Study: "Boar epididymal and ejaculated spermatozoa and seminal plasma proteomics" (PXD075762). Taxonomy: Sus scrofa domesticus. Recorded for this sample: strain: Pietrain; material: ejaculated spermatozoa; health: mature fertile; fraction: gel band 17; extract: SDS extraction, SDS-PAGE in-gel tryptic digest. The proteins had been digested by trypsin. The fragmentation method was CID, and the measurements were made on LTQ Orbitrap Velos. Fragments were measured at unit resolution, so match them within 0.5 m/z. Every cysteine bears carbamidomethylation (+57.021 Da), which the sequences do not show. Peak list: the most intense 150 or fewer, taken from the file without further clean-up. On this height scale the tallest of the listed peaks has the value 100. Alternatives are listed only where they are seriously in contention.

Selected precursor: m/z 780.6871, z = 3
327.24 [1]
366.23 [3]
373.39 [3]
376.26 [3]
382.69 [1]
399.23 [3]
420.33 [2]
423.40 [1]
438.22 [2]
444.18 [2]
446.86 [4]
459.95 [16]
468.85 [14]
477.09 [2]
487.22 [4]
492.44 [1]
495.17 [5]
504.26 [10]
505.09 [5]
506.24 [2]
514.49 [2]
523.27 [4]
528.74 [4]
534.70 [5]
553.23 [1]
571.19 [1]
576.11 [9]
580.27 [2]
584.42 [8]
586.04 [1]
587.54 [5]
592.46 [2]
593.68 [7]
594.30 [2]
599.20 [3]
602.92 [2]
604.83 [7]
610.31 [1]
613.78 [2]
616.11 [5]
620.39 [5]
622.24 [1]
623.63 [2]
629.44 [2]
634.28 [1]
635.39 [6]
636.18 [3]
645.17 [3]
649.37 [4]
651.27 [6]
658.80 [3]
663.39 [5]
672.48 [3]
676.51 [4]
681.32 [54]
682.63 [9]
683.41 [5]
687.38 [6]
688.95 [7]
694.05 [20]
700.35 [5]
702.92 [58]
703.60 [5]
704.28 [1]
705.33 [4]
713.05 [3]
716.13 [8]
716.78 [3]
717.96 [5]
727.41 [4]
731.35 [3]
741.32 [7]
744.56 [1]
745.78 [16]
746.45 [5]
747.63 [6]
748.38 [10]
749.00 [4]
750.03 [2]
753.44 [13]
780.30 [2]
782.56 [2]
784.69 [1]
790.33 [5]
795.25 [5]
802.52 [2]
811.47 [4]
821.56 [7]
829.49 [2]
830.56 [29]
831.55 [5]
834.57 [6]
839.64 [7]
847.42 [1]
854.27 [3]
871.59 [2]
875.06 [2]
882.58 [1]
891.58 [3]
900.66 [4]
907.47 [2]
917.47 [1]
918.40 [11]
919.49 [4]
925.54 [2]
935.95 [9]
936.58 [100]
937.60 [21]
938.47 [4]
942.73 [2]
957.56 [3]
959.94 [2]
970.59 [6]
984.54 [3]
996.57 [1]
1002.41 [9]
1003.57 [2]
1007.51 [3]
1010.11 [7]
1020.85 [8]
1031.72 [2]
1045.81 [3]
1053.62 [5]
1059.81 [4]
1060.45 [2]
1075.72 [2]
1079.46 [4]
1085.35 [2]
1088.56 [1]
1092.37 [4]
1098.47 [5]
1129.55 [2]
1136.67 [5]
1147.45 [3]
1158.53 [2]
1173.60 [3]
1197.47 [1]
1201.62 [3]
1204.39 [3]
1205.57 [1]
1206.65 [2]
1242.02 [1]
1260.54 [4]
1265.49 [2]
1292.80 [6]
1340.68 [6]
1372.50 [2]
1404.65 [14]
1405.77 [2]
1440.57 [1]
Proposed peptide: TRDPTEESCGAEAPGTPPGEGPK - firm
Modified residues: only the fixed ones
Error: +2.5 ppm
Intensity explained: 44%
Bonds covered: 11 of 22
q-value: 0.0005
Neutral mass: 2339.039 Da
Order taken from the database: T1-D3, T5-E6, S8-A11, G15-T16, P18-E20, G21-K23
Ion assignments: 373.39 b3, 468.85 y10(2+), 504.26 y11(2+), 584.42 y6, 681.32 y7, 694.05 b13-H2O(2+), 700.35 b6, 702.92 b13(2+), 829.49 b7, 830.56 b16(2+), 839.64 y9, 918.40 b18-H2O(2+) or y10-H2O, 935.95 y19(2+), 936.58 y10, 937.60 y10 iso1, 1007.51 y11, 1020.85 b20(2+), 1136.67 y12, 1404.65 b13, 1405.77 b13 iso1